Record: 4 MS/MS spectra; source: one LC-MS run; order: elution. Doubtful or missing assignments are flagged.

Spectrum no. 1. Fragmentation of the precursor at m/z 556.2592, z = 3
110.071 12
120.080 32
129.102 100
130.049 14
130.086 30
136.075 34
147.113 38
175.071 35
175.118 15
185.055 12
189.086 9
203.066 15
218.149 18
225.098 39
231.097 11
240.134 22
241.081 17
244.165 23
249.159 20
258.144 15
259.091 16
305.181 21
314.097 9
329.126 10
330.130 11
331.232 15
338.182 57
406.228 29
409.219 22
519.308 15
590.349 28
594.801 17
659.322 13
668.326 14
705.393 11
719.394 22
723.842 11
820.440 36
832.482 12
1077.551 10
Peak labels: 129.102 y1-H2O, 130.086 y1-NH3, 147.113 y1, 175.071 a2, 185.055 b2-H2O, 189.086 int TS, 203.066 b2, 218.149 y2, 231.097 int TE, 240.134 int EK-H2O, 241.081 int Q(deam)E-H2O, 258.144 int EK, 259.091 int Q(deam)E, 305.181 y3, 314.097 b3-H2O, 406.228 y4, 519.308 y5, 590.349 y6, 594.801 y11-H2O++, 659.322 y12-H2O++, 668.326 y12++, 719.394 y7, 723.842 y13-H2O++, 820.440 y8
Putative peptide: DSQ(deam)EEEKTEALTSAK
Confidence: 0.98
Elemental formula: C67H111N17O32
Explained intensity: 62%
Taxon: Homo sapiens

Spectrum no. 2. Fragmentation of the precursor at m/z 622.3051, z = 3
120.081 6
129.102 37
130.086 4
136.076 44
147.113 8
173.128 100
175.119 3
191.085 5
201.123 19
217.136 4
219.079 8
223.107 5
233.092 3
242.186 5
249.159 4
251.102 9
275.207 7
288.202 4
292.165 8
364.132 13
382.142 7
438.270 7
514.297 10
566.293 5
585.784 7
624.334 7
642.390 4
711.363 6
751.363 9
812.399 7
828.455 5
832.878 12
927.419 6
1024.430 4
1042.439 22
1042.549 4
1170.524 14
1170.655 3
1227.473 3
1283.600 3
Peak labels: 129.102 y1-H2O, 130.086 y1-NH3, 136.076 Imm-Y, 147.113 y1, 173.128 a2, 191.085 int SM-CO, 201.123 b2, 219.079 int SM, 223.107 int YS-CO, 233.092 int YS-H2O, 242.186 int IK, 251.102 int YS, 275.207 y2, 292.165 int YK, 364.132 int YSM-H2O, 382.142 int YSM, 438.270 y3, 585.784 y10++, 624.334 y5, 711.363 y6, 751.363 y13++
Putative peptide: SLYSMIKN(deam)DTSGEYKK
Confidence: 0.99
Elemental formula: C81H129N19O29S
Explained intensity: 72%
Taxon: Homo sapiens

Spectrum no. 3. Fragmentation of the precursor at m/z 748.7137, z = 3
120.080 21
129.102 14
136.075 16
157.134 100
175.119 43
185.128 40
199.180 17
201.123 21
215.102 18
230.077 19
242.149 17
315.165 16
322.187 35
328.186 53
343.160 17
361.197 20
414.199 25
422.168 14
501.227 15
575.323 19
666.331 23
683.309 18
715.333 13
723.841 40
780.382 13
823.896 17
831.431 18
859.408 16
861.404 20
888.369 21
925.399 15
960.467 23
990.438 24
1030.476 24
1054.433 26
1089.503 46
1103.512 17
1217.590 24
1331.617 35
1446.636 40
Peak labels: 157.134 a2, 175.119 y1, 185.128 b2, 230.077 int GGD, 242.149 b3, 343.160 int IN(deam)N, 361.197 y2, 414.199 b5, 501.227 int NKEE, 575.323 y4, 666.331 y10++, 715.333 y11-NH3++, 723.841 y11++, 780.382 y12++, 823.896 y13++, 831.431 y6, 859.408 y14++, 960.467 y7, 1030.476 y18++, 1089.503 y8, 1217.590 y9
Putative peptide: ALGGDLASIN(deam)NKEEQQTIWR
Confidence: 0.90
Runners-up: ALGGDLASINN(deam)KEEQQTIWR, probability 0.05
The fragments leave the site open.
Elemental formula: C96H154N28O34
Explained intensity: 56%
Taxon: Homo sapiens

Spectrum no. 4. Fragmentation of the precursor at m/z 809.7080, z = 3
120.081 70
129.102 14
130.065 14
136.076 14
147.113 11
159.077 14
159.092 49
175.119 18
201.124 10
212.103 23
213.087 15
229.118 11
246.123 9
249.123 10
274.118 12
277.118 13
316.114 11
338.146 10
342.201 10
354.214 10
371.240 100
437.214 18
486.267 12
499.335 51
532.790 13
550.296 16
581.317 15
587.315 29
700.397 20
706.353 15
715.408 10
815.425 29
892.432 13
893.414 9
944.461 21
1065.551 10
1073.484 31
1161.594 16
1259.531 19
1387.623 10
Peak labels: 120.081 Imm-F, 159.077 int AS, 159.092 Imm-W, 175.119 y1, 201.124 int DL-CO, 213.087 int DP, 229.118 int DL, 246.123 int SW-CO, 249.123 int FE-CO, 274.118 int SW, 277.118 int FE, 316.114 int EN(deam)A, 354.214 y3-NH3, 371.240 y3, 486.267 y4, 587.315 y5, 700.397 y6, 706.353 b7, 815.425 y7, 892.432 b8, 944.461 y8
Putative peptide: KASAFNSWFEN(deam)AEEDLTDPVR
Confidence: 0.70
Runners-up: KASAFN(deam)SWFENAEEDLTDPVR, probability 0.15
The fragments leave the site open.
Taxon: Homo sapiens

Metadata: Sample source (organism): Homo sapiens. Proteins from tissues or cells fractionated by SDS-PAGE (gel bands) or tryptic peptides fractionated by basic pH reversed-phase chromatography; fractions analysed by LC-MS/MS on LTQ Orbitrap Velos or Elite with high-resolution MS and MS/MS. Recorded for this sample: clinical group: histologically normal; time: adult; material: ovary; extract: basic reversed-phase peptide fractionation; method: basic reversed-phase fractionation, LTQ Orbitrap Elite; fraction: 09. The proteins were cleaved with trypsin. Fragmentation method: HCD.